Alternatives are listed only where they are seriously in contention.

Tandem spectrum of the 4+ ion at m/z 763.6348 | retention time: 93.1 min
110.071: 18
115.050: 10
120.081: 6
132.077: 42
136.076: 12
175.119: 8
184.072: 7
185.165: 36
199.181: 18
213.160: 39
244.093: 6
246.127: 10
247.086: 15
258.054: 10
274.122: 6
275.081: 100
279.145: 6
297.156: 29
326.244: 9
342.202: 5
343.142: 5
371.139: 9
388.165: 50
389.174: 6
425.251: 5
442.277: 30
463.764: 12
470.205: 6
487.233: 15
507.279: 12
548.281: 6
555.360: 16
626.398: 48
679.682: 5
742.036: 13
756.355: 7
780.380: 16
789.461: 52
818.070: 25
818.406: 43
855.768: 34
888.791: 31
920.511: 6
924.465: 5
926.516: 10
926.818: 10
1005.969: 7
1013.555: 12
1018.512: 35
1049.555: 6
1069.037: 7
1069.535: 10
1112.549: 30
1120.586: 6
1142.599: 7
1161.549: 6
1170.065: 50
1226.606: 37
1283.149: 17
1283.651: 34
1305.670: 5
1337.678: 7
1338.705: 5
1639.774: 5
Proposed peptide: NC[Carbamidomethyl]IVLIDSTPYRQWYESHYALPLGR
Conf.: 99%
Close rivals: none found
Mods: carbamidomethylation on C2
Calculated mass: 3050.5073 Da
Precursor mass error: +0.9 ppm
Explained intensity: 82%
Source protein: Small ribosomal subunit protein eS8 (Rps8, P62242)
Location: 99-123
Observed mass: 3050.510 Da
Fragment assignments:
ion	m/z
y1	175.119
y4	442.277
y5	555.360
y6	626.398
y7	789.461
y8	926.516
y8^2	463.764
y9	1013.555
y9^2	507.279
y10	1142.599
y11	1305.670
y16^2	1018.512
y17^2	1069.037
y18^2	1112.549
y18^3	742.036
y19^2	1170.065
y19^3	780.380
y20^2	1226.606
y20^3	818.070
y21^2	1283.149
y21^3	855.768
y22^3	888.791
b2	275.081
b3	388.165
b4	487.233
y4-NH3	425.251
y19-NH3^2	1161.549
b2-NH3	258.054
b3-NH3	371.139
b4-NH3	470.205
a2	247.086
int. IV-CO	185.165
int. IV	213.160
int. C[Carbamidomethyl]I-CO	246.127
int. C[Carbamidomethyl]I	274.122
int. IVL	326.244
int. LID	342.202
imm. H	110.071
imm. Y	136.076
y20^3+i	818.406
y17^2+i	1069.535
y21^2+i	1283.651

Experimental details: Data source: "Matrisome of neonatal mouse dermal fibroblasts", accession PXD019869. The specimen is from Mus musculus. Experimental condition: material: extracellular matrix deposited by neonatal dermal fibroblasts; genotype: Spag17 heterozygous; extract: decellularized matrix, urea solubilized, deglycosylated, Lys-C/trypsin digest. The protease here was trypsin. Data acquired on LTQ Orbitrap Velos.